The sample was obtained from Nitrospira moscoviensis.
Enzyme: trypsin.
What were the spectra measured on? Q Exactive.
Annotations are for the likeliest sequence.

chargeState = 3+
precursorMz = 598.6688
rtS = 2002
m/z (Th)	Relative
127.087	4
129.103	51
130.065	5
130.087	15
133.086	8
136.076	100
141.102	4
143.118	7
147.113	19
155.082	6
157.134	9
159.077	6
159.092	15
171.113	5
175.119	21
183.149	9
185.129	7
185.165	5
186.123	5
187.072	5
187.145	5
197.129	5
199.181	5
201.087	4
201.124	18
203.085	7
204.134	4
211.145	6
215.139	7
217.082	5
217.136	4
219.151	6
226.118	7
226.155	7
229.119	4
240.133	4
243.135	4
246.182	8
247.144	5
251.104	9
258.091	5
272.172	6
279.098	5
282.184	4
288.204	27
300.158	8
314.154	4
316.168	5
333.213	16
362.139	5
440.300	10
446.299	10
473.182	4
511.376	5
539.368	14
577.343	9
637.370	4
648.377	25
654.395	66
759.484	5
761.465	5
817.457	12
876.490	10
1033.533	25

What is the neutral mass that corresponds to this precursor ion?
Multiplying (m/z − 1.00728) by 3 gives a neutral mass of 1792.985 Da.

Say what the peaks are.
147.113 y1 +K; 246.182 y2 +V; 333.213 y3 +S; 446.299 y4 +L; 577.343 y5 +M; 648.377 y6 +A; 761.465 y7 +I; 876.490 y8 +D; 440.300 b4; 539.368 b5 +V; 654.395 b6 +D; 817.457 b7 +Y; 1033.533 b9 +TD; 129.103 y1-H2O; 130.087 y1-NH3; 215.139 y4-NH3++; 127.087 b2-NH3++; 637.370 b6-NH3; 511.376 a5; 143.118 internal-LG-CO; 157.134 internal-IA-CO; 171.113 internal-LG; 185.129 internal-IA; 201.124 internal-LS; 203.085 internal-AM; 217.082 internal-TD; 229.119 internal-DI; 251.104 internal-DY-CO; 279.098 internal-DY; 300.158 internal-DIA; 316.168 internal-IAM; 136.076 Imm-Y

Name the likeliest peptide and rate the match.
RLLGVDYTDIAMLSVK, 0.99